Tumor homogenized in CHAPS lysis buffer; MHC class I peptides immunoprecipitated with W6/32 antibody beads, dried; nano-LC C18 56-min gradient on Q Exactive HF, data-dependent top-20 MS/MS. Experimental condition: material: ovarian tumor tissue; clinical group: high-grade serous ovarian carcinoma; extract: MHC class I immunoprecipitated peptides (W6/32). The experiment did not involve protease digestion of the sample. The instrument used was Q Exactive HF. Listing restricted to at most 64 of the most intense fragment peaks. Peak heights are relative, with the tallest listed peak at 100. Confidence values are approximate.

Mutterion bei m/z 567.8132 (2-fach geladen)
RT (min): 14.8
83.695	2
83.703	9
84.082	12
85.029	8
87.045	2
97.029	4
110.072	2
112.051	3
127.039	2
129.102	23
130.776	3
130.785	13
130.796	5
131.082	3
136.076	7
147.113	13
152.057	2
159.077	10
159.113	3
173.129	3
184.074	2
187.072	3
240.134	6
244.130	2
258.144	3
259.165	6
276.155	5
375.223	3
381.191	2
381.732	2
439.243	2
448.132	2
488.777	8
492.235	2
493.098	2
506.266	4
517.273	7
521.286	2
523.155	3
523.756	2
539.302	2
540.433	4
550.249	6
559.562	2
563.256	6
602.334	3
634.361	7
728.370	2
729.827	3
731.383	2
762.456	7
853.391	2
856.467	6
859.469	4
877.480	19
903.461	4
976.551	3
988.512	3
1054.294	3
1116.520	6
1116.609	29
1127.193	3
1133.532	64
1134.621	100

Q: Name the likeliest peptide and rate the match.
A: {"GTVDKKMVEK": "99%"}

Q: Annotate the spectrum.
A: immonium K-NH3 84.082, y1-H2O 129.102, a2 131.082, y1 147.113, b2 159.077, b3-H2O 240.134, b3 258.144, y2 276.155, y3 375.223, y6 2+ 381.732, y7 2+ 439.243, y8 2+ 488.777, y4 506.266, y9 2+ 539.302, y5 634.361, y6 762.456, b8 859.469, y7 877.480, y8 976.551, b9 988.512, parent 1134.621

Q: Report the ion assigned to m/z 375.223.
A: You are looking at y3 at m/z 375.223, which corresponds to the last 3 residues (VEK), charge 1+.

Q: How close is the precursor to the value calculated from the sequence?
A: +0.4 ppm, based on a calculated m/z of 567.8130.

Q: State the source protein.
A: E3 ubiquitin-protein ligase CBL (CBL, P22681), residues 49 to 58.

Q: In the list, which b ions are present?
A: b2, b3, b8 and b9.